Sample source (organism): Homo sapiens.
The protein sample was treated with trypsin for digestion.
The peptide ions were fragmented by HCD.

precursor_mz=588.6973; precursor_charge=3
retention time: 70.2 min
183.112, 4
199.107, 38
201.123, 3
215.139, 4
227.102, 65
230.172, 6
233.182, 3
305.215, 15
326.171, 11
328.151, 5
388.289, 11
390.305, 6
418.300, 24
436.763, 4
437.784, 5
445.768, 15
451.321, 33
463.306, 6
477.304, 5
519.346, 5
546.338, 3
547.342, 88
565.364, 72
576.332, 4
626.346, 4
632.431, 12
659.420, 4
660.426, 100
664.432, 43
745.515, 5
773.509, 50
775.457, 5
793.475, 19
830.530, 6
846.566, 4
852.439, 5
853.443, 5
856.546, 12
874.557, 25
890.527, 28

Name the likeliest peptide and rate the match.
1. [TMTpro]-IEILTPEVNK[TMTpro] (confidence 99%)

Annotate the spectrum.
451.32 -> y1, 565.36 -> y2, 664.43 -> y3, 793.48 -> y4, 890.53 -> y5, 445.77 -> y5(2+), 418.30 -> b1, 547.34 -> b2, 660.43 -> b3, 773.51 -> b4, 874.56 -> b5, 775.46 -> y4-H2O, 436.76 -> y5-H2O(2+), 856.55 -> b5-H2O, 390.31 -> a1, 519.35 -> a2, 632.43 -> a3, 745.52 -> a4, 846.57 -> a5, 199.11 -> internal TP, 215.14 -> internal LT, 227.10 -> internal PE, 326.17 -> internal PEV, 328.15 -> internal TPE, 305.22 -> tag ion

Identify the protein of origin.
Pre-mRNA-splicing factor 18 (PRPF18, Q99633), residues 112 to 121.